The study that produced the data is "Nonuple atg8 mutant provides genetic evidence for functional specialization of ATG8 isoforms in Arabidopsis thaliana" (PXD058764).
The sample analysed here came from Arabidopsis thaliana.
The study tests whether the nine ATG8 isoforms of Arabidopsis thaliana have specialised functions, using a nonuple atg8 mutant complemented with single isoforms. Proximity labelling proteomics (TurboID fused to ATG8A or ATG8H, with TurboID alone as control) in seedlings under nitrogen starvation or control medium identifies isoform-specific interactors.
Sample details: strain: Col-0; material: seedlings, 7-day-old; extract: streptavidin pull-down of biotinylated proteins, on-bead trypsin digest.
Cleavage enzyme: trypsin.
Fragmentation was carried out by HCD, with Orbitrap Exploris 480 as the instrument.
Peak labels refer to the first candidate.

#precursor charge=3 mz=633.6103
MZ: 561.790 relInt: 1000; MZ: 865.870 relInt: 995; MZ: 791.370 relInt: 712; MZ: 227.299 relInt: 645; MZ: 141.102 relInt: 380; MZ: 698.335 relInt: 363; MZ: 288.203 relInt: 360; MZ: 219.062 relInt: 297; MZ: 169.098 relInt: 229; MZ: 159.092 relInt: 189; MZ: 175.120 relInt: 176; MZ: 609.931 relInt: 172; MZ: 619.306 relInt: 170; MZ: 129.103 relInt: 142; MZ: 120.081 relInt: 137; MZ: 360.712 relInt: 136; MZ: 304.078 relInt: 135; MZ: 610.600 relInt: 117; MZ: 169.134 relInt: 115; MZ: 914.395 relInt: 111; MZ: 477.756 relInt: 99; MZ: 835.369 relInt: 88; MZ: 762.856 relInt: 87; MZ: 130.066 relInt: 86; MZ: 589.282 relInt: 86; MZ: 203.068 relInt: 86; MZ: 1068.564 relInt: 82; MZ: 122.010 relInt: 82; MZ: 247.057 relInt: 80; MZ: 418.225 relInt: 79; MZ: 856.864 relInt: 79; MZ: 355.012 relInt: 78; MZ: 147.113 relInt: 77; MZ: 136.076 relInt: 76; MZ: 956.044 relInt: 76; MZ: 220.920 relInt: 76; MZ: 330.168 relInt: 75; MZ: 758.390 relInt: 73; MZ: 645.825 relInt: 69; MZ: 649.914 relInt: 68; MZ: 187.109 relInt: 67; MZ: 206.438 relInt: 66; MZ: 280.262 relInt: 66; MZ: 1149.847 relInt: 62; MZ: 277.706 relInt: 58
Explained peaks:
120.081	F immonium
141.102	a(2)
159.092	W immonium
169.098	b(2)
175.120	y(1)
219.062	internal PC[+45.9877]-CO
247.057	internal PC[+45.9877]
288.203	y(2)
304.078	internal PC[+45.9877]G
360.712	y(5)^2
418.225	y(6)^2
561.790	y(8)^2
609.931	y(15)^3
619.306	y(9)^2
698.335	y(11)^2
762.856	y(12)^2
791.370	y(13)^2
856.864	y(14)-H2O^2
865.870	y(14)^2
914.395	y(15)^2
Candidate sequences:
- APC[+45.9877]GEGTN[+0.9840]TWDRFELR [99%]
Mods: methylthio (MMTS) blocking on C3 and deamidation on N8 | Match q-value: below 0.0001 | Neutral mass: 1897.809 Da